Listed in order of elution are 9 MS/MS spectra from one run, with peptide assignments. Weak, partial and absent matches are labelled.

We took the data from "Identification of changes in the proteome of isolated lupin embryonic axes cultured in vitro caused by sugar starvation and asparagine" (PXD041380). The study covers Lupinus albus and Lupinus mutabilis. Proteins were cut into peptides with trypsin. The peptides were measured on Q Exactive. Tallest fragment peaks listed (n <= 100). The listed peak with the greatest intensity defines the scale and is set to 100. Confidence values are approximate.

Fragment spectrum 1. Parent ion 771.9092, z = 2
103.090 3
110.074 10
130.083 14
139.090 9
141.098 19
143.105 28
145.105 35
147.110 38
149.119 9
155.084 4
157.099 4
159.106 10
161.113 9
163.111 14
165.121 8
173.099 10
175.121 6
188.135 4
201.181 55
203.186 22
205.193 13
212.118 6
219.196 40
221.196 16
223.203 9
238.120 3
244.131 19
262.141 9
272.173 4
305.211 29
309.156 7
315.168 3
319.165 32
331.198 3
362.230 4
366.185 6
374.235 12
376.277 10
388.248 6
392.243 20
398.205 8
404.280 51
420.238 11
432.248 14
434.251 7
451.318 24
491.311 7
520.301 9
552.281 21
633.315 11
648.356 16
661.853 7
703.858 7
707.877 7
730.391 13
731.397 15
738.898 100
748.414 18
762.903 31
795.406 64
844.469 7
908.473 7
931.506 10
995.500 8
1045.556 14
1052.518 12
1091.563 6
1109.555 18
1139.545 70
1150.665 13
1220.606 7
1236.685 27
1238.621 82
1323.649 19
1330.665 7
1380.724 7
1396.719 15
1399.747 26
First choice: unknown

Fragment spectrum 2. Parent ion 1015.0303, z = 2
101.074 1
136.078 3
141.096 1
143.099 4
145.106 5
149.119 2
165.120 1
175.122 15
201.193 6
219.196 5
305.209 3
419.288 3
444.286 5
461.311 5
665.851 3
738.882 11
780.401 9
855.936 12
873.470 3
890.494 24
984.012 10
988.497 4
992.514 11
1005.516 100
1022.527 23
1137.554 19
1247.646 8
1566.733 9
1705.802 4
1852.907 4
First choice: (itraq8)-RLNSDDIETQYAAAR as its M+2 isotope (prob. 0.99)
Elemental formula: C78[13C]7H139N26[15N]O30 | Order not fixed by the main ion series: L2-D5, I7-E8, T9-Q10, Y11-A12
Ion assignments:
immonium Y: 136.08
y(1): 175.12
whole tag: 305.21
b(1): 461.31
b(9)-H2O^2: 665.85
b(10)^2: 738.88
y(7): 780.40
b(12)^2: 855.94
b(5)-NH3: 873.47
b(5): 890.49
b(6)-NH3: 988.50
b(6): 1005.52
y(9): 1022.53
y(10): 1137.55
b(8): 1247.65
y(14): 1566.73
b(14): 1852.91

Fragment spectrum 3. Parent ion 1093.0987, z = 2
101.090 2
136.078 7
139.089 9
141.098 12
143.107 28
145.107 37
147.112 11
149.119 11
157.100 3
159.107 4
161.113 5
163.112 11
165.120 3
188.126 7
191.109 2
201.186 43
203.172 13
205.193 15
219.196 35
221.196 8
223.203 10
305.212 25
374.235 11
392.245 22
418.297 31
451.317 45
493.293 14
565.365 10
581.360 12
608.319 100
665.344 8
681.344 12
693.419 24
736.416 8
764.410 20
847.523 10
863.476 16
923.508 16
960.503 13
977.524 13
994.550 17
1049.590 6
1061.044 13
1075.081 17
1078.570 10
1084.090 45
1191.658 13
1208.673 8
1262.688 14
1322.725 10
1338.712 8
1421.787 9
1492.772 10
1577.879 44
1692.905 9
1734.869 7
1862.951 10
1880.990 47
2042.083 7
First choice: (itraq8)-STN(deam)GVVNTLATEGANK(itraq8) (prob. 0.99)
Elemental formula: C78[13C]14H157N25[15N]2O33 | Order not fixed by the main ion series: T11-E12, G13-A14
Ion assignments:
whole tag: 305.21
b(1): 392.25
y(1): 451.32
b(2): 493.29
y(2): 565.37
b(3): 608.32
b(4): 665.34
y(4): 693.42
a(5): 736.42
b(5): 764.41
b(6): 863.48
y(6): 923.51
b(7)-NH3: 960.50
b(7): 977.52
y(7): 994.55
b(8): 1078.57
p-H2O^2: 1084.09
b(9): 1191.66
y(9): 1208.67
b(10): 1262.69
y(10): 1322.73
y(11): 1421.79
b(12): 1492.77
y(13): 1577.88
y(14): 1692.91
b(15): 1734.87

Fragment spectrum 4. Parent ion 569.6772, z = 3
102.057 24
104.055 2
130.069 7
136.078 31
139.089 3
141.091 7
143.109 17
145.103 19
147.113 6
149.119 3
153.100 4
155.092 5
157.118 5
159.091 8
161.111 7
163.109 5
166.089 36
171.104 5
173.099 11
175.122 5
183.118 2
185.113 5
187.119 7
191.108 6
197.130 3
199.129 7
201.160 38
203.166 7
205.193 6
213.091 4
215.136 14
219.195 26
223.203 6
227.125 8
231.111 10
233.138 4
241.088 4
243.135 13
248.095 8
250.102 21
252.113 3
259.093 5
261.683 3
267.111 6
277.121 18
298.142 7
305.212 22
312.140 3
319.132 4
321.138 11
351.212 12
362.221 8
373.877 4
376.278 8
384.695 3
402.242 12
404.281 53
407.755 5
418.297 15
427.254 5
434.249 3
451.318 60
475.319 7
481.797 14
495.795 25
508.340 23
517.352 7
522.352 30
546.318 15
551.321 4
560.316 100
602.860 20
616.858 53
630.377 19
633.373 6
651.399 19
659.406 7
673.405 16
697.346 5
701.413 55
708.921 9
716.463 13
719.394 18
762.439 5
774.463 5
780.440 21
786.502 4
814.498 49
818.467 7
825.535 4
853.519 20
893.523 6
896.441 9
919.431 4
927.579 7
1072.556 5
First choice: unidentified

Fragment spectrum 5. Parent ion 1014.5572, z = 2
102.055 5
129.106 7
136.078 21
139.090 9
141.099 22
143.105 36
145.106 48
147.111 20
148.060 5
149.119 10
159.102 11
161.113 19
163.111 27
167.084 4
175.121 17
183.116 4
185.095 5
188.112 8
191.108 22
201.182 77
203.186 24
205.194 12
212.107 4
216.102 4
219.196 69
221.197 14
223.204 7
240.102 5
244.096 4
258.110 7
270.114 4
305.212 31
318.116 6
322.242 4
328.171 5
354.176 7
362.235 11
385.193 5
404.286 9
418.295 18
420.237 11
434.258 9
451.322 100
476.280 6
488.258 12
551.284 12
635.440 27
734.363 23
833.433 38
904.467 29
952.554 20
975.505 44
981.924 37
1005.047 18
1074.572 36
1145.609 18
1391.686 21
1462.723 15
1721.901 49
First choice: (itraq8)-GNEEVAAVAMDAIK(itraq8) as its M+2 isotope (prob. 0.99)
Elemental formula: C73[13C]14H148N22[15N]2O28S | Order not fixed by the main ion series: M10-D11
Ion assignments:
immonium E: 102.06
whole tag: 305.21
int(AMD): 318.12
b(1): 362.24
y(1): 451.32
b(2): 476.28
y(3): 635.44
b(4): 734.36
b(5): 833.43
b(6): 904.47
y(6): 952.55
b(7): 975.51
p-NH3^2: 1005.05
b(8): 1074.57
b(9): 1145.61
b(11): 1391.69
b(12): 1462.72

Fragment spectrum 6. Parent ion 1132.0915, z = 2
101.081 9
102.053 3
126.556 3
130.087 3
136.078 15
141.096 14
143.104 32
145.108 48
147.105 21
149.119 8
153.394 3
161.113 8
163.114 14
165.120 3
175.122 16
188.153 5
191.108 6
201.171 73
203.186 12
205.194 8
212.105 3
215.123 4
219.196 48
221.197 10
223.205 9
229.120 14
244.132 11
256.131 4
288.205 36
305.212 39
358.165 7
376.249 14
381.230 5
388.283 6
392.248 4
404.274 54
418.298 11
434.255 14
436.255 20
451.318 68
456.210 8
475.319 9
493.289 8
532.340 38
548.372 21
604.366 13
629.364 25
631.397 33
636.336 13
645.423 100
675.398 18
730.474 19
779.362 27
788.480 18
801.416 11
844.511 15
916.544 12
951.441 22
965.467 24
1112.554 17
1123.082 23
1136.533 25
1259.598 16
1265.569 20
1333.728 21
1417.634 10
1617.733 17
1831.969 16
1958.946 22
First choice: (itraq8)-MAEEADFFGDTVPPK(itraq8) as its M+1 isotope (prob. 0.99)
Elemental formula: C88[13C]14H156N22[15N]2O31S | Order not fixed by the main ion series: A2-E3, E4-D6, F7-D10, T11-V12
Ion assignments:
whole tag: 305.21
b(1): 436.26
y(1): 451.32
y(2): 548.37
b(3): 636.34
y(3): 645.42
b(6): 951.44
p-NH3^2: 1123.08
b(10): 1417.63
b(12): 1617.73

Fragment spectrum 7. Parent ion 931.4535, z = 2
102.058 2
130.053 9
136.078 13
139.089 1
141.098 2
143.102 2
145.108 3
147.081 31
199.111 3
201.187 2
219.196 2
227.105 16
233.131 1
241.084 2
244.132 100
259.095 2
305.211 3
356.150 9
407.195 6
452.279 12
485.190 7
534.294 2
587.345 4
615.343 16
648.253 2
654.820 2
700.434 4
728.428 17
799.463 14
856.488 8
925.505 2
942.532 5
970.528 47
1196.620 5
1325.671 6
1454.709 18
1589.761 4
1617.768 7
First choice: (itraq8)-FYLAGNPEEEYPE (prob. 0.90)
Elemental formula: C79[13C]7H120N17[15N]O28 | Order not fixed by the main ion series: P7-E8, P12-E13
Ion assignments:
y(2)-H2O: 227.11
whole tag: 305.21
b(1): 452.28
int(PEEE): 485.19
a(2): 587.35
b(2): 615.34
y(5)-H2O: 648.25
a(3): 700.43
b(3): 728.43
b(4): 799.46
b(5): 856.49
a(6): 942.53
b(6): 970.53
b(8): 1196.62
b(9): 1325.67
b(10): 1454.71
b(11): 1617.77

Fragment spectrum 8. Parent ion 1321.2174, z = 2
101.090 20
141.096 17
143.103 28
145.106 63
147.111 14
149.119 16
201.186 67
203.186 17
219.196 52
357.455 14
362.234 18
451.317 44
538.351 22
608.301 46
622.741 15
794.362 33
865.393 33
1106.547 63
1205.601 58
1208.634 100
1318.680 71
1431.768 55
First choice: (itraq8)-GMDGEALQVILPSEEEVSK(itraq8) as its M+2 isotope (prob. 0.99)
Elemental formula: C100[13C]14H191N27[15N]2O39S | Order not fixed by the main ion series: M2-D3, G4-E5, L7-Q8, P12-V17
Ion assignments:
b(1): 362.23
y(1): 451.32
y(2): 538.35
b(3): 608.30
b(5): 794.36
b(6): 865.39
b(8): 1106.55
b(9): 1205.60
y(8): 1208.63
b(10): 1318.68
b(11): 1431.77

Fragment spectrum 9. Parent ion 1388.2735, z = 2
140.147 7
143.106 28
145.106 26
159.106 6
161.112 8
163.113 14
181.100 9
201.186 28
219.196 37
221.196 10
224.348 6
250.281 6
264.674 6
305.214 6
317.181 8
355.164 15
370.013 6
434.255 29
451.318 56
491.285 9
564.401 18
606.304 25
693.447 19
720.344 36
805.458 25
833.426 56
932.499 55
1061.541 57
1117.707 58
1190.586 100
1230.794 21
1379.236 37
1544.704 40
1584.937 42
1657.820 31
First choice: (itraq8)-EGDNIVEEPAADIPTLLELK(itraq8) as its M+1 isotope (prob. 0.99)
Elemental formula: C109[13C]14H204N28[15N]2O41 | Order not fixed by the main ion series: G2-D3, P9-D12, P14-L17
Ion assignments:
whole tag: 305.21
int(PAAD): 355.16
b(1): 434.26
y(1): 451.32
y(2): 564.40
b(3): 606.30
y(3): 693.45
b(4): 720.34
b(5): 833.43
b(6): 932.50
b(7): 1061.54
y(7): 1117.71
b(8): 1190.59
y(8): 1230.79
p-NH3^2: 1379.24
y(12): 1584.94
b(13): 1657.82